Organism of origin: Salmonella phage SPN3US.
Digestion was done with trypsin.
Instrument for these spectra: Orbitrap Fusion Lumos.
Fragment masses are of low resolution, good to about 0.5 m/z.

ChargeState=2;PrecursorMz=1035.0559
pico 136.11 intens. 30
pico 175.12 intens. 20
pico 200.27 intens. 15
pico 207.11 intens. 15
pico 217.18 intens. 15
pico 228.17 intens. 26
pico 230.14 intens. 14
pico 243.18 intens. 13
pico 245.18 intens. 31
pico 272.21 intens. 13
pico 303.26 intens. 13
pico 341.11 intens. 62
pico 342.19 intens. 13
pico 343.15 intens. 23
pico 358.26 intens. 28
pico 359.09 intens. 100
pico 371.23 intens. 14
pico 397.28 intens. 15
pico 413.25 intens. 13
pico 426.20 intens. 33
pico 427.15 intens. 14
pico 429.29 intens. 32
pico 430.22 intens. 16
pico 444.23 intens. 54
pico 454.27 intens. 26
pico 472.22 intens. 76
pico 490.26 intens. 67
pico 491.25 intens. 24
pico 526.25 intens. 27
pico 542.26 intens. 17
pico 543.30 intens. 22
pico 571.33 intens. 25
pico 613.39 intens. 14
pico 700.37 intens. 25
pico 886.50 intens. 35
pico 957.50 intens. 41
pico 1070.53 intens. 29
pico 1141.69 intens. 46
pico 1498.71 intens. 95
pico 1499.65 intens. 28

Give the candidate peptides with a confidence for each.
EDNLVPFIAIAGEIQGVGAR (99%)

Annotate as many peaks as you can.
175.12 (y1); 217.18 (a2); 228.17 (y2-H2O); 245.18 (b2); 303.26 (y3); 341.11 (b3-H2O); 359.09 (b3); 444.23 (a4); 454.27 (b4-H2O); 472.22 (b4); 543.30 (a5); 571.33 (b5 or y12²⁺); 700.37 (y7); 886.50 (y9); 957.50 (y10); 1070.53 (y11); 1141.69 (y12); 1498.71 (y15); 1499.65 (y15+i)

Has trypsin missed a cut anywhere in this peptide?
There are none.